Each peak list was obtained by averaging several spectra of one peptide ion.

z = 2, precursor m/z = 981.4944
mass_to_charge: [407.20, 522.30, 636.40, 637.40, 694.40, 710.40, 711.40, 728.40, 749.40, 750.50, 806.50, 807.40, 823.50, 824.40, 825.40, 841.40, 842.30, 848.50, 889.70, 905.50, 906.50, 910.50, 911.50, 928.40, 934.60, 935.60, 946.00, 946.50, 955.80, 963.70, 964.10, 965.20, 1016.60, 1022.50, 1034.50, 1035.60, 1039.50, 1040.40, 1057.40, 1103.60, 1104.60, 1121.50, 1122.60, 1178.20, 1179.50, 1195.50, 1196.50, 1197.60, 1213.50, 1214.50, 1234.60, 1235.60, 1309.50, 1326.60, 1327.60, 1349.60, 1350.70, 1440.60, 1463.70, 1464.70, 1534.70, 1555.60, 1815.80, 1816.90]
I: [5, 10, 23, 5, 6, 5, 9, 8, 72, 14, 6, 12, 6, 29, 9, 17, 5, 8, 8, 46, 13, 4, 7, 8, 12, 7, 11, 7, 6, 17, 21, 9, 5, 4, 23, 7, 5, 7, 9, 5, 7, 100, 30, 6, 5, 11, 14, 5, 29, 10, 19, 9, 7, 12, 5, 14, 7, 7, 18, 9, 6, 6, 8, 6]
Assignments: y3 407.20; y4 522.30; y5 636.40; y5 iso1 637.40; b7-18 710.40; b7-17 711.40; b7 728.40; y6 749.40; y6 iso1 750.50; b8-18 823.50; b8-17 824.40; b8-17 iso1 825.40; b8 841.40; b8 iso1 842.30; y7 848.50; y8 905.50; y8 iso1 906.50; b9-18 910.50; b9-17 911.50; b9 928.40; y17^2 946.00; y9-18 1016.60; y9 1034.50; y9 iso1 1035.60; b10-18 1039.50; b10-17 1040.40; b10 1057.40; y10-18 1103.60; y10-17 1104.60; y10 1121.50; y10 iso1 1122.60; b12-18 1195.50; b12-17 1196.50; b12-17 iso1 1197.60; b12 1213.50; b12 iso1 1214.50; y11 1234.60; y11 iso1 1235.60; b13-17 1309.50; b13 1326.60; b13 iso1 1327.60; y12 1349.60; y12 iso1 1350.70; b14 1440.60; y13 1463.70; y13 iso1 1464.70; y14 1534.70; b15 1555.60; b17 1815.80; b17 iso1 1816.90
Likeliest peptide: ALENANDISEGVLNDFLK - 99%
Mods: none | Molecular formula: C85H136N22O31 | Monoisotopic mass: 1960.9742 Da | Matched intensity: 85% | Protein: Nucleolar protein 56 (nop56, O94514) | Residues whose order the peaks leave open: L2-N4, F16-L17

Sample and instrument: Source organism: Schizosaccharomyces pombe. Fragmentation used: CID. Expect fragment mass errors of up to 0.5 m/z.